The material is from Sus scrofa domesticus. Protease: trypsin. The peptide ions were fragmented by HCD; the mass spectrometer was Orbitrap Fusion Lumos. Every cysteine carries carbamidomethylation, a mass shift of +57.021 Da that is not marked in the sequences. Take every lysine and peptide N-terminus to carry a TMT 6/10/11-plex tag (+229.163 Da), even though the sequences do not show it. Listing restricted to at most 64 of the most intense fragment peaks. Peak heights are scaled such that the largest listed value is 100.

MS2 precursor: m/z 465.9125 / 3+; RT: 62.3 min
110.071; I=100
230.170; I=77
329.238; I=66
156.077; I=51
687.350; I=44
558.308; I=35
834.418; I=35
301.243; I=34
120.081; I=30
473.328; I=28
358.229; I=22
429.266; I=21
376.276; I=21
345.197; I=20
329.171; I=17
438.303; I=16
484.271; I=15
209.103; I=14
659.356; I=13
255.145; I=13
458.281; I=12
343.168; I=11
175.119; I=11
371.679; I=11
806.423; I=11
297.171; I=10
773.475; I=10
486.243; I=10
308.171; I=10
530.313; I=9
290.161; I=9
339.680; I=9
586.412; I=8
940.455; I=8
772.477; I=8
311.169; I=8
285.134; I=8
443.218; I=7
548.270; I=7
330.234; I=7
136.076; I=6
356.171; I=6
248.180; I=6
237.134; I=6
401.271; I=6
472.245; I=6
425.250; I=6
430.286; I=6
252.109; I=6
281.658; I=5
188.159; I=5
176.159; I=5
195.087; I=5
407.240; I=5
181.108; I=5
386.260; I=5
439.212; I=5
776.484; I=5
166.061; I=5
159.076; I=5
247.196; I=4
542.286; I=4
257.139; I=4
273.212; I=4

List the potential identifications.
QAEEFHAVVH
Match probability: 99%

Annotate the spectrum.
  110.071 immonium H
  230.170 cleaved tag
  156.077 y_1
  687.350 b_4
  558.308 b_3
  834.418 b_5
  120.081 immonium F
  358.229 b_1
  429.266 b_2
  209.103 HA internal
  659.356 a_4
  255.145 y_2
  806.423 a_5
  486.243 b_6(2+)
  308.171 HAV internal
  530.313 a_3
  285.134 FH internal
  330.234 a_1
  356.171 FHA internal
  237.134 y_2-18
  401.271 a_2
  425.250 y_4
  281.658 y_5(2+)
  407.240 y_4-18
  181.108 HA-28 internal
  257.139 FH-28 internal

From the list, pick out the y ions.
y1, y2, y4 and y5.